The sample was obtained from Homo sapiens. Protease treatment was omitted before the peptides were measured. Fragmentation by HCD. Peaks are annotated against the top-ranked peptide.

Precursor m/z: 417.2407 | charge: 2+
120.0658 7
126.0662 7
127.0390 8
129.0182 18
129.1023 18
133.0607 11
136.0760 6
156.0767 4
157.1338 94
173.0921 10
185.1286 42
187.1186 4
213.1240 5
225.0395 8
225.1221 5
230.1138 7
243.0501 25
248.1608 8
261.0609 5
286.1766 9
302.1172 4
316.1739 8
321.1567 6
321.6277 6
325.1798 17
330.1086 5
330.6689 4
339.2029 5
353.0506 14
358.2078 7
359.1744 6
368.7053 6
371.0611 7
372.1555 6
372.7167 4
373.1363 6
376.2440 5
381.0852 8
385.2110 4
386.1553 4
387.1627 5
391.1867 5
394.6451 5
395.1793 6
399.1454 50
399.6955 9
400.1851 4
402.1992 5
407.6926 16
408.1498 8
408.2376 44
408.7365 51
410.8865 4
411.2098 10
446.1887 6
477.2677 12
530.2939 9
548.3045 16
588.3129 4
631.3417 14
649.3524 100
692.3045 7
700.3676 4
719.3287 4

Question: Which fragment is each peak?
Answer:
ion	m/z
y1	120.0658
a2	157.1338
int. TA	173.0921
b2	185.1286
int. TQ	230.1138
y2	248.1608
b3	286.1766
y6-H2O²⁺	316.1739
y6²⁺	325.1798
b4-H2O	339.2029
y3-H2O	358.2078
y7-H2O²⁺	372.7167
int. TATQ	402.1992
precursor-H2O²⁺	408.2376
y4	477.2677
y5-H2O	530.2939
y5	548.3045
y6-H2O	631.3417
y6	649.3524

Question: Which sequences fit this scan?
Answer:
  AITATQKT (prob. 0.99)

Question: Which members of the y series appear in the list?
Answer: y1, y2, y4, y5 and y6.

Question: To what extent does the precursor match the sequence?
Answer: A theoretical m/z of 417.2400 puts the error at +1.7 ppm.

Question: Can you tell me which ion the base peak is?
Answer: The peak at m/z 649.3524 belongs to y6, i.e. the last 6 residues (TATQKT), charge 1+.